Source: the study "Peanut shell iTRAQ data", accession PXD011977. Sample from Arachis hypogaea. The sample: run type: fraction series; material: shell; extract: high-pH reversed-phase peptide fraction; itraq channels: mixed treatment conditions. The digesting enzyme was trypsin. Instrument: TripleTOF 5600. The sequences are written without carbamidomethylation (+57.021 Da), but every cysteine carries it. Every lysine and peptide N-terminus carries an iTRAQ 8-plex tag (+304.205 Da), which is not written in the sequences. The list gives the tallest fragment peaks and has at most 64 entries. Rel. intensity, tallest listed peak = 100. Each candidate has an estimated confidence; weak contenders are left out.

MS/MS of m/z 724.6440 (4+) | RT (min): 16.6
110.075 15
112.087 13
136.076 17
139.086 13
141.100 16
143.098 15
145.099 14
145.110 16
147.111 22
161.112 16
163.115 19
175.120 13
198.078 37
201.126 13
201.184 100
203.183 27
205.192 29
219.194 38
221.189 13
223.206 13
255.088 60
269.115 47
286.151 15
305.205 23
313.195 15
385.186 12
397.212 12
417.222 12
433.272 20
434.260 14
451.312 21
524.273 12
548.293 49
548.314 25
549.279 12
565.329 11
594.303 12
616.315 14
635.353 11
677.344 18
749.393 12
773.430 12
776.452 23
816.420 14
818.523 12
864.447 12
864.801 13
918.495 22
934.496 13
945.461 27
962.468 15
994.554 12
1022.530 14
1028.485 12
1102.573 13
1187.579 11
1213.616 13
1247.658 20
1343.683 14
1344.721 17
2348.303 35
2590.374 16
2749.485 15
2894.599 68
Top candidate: QDEREPATLPSSLRPTFNTK
Estimated confidence: 90%
Competing matches: none
PTMs: only the fixed ones; Elemental formula: C112[13C]14H207N35[15N]2O40; Calculated mass: 2894.5711 Da; Mass error: -8.4 ppm; Cleavages seen: 8 of 19; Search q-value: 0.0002; Stretches of unproven order: P6-T8, P10-T19
Marked peaks: [(112.09, "imm. R-NH3"), (417.22, "b4^2"), (433.27, "b1"), (451.31, "y1"), (548.29, "b2"), (616.32, "b8^2"), (677.34, "b3"), (776.45, "y11^2"), (816.42, "b4-NH3"), (934.50, "b14-NH3^2"), (945.46, "b5-NH3"), (962.47, "b5"), (994.55, "y6-NH3"), (1213.62, "b8-H2O"), (1344.72, "b9"), (2348.30, "y18")]